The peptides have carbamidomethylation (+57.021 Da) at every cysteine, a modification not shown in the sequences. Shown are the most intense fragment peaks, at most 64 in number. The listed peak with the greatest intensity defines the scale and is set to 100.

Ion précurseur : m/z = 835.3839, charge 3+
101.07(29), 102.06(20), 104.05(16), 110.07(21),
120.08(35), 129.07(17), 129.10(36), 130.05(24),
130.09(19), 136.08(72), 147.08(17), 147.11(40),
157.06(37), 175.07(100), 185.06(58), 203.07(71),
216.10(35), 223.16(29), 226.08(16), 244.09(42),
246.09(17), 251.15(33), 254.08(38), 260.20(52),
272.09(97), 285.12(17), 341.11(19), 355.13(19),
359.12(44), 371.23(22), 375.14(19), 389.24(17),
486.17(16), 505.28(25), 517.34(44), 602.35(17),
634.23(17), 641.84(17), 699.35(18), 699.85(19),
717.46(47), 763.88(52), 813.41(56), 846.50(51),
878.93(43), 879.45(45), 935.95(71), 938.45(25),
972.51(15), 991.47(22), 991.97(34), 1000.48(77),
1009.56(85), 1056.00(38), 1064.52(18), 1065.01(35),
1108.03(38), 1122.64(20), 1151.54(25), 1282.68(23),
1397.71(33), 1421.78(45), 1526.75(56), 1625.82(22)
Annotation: 147.11 -> y1; 260.20 -> y2; 389.24 -> y3; 517.34 -> y4; 717.46 -> y6; 846.50 -> y7; 1009.56 -> y8; 505.28 -> y8++; 1122.64 -> y9; 1282.68 -> y10; 641.84 -> y10++; 1397.71 -> y11; 699.35 -> y11++; 1526.75 -> y12; 763.88 -> y12++; 1625.82 -> y13; 813.41 -> y13++; 878.93 -> y14++; 935.95 -> y15++; 1000.48 -> y16++; 1064.52 -> y17++; 1108.03 -> y18++; 1151.54 -> y19++; 203.07 -> b2; 634.23 -> b6; 129.10 -> y1-H2O; 130.09 -> y1-NH3; 371.23 -> y3-H2O; 991.47 -> y16-H2O++; 991.97 -> y16-NH3++; 1056.00 -> y17-NH3++; 185.06 -> b2-H2O; 272.09 -> b3-H2O; 359.12 -> b4-H2O; 175.07 -> a2; 216.10 -> internal-SQ; 226.08 -> internal-EN-H2O; 244.09 -> internal-EN; 246.09 -> internal-NM; 375.14 -> internal-ENM; 101.07 -> imm. Q; 102.06 -> imm. E; 104.05 -> imm. M; 136.08 -> imm. Y; 699.85 -> y11++ isotope
Best match: DSSSQENMVEDCLYETVKEIK
Match probability: 99%
Chemical formula: C103H166N26O42S2; Calculated mass: 2503.1094 Da; Share of listed intensity explained: 78%; Bond coverage: 18 of 20; Source protein: Phosphoprotein associated with glycosphingolipid-enriched microdomains 1 (PAG1, Q9NWQ8); Position in protein: 168-188; Precursor neutral mass: 2503.130 Da; Order not shown by the fragments: D1-S2, T16-V17

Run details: Organism of origin: Homo sapiens. The sample: extract: whole proteome; method: triplex SILAC (light/medium/heavy), basic reversed-phase fractionation, Q Exactive; silac mix: light DMSO, medium lenalidomide 1 uM, heavy lenalidomide 10 uM; fraction: 18. Digestion: trypsin. Which fragmentation method? HCD.